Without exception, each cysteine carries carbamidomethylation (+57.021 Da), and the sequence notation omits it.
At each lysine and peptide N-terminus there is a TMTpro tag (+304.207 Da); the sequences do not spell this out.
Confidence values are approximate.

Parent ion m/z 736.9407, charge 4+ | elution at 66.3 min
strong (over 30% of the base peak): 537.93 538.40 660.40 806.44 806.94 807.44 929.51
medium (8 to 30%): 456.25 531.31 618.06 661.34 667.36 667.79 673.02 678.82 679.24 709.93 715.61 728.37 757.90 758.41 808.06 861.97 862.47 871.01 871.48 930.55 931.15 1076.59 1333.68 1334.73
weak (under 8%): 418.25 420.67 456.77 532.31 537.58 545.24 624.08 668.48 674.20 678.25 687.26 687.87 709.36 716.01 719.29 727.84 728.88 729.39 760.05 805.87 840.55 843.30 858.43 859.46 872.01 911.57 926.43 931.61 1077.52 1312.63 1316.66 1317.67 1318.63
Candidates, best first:
1. ILEPTAFQEPPPKPSRPK (prob. 0.99)
Molecular formula: C118[13C]21H225N27[15N]6O35; Theoretical neutral mass: 2943.7367 Da; Matched intensity: 45%; Cleavages seen: 10 of 17; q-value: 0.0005; Source protein: Protein-tyrosine kinase 2-beta (PTK2B, Q14289); Precursor neutral mass: 2943.734 Da; Order not fixed by the main ion series: P4-T5, P12-K18
Explained peaks:
709.93 → y7 2+
757.90 → y8 2+
806.44 → y9 2+
538.40 → y9 3+
871.01 → y10 2+
673.02 → y12 3+
418.25 → b1
531.31 → b2
660.40 → b3
858.43 → b5
929.51 → b6
1076.59 → b7
1333.68 → b9
667.36 → b9 2+
716.01 → b10 2+
861.97 → y10-H2O 2+
840.55 → b5-H2O
911.57 → b6-H2O
1316.66 → b9-NH3
661.34 → b3 isotope
1334.73 → b9 isotope

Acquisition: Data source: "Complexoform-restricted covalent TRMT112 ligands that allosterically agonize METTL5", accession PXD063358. Species of origin: Homo sapiens. Recorded for this sample: strain: Ramos; material: cells; extract: streptavidin enrichment of probe-labelled proteins (protein-directed ABPP); method: TMT multiplex, MS3, Orbitrap; multiplexed conditions: DMSO or competitors FWG-1A, FWG-1B, FWG-2A, FWG-2B (50 µM, 3 h) followed by alkyne probes FWG-3A, FWG-3B, FWG-4A, FWG-4B (10 µM, 1 h); fraction: 10. Cleaved with trypsin. Method used for fragmentation: CID. Low-resolution MS/MS; allow 0.5 m/z on fragment masses.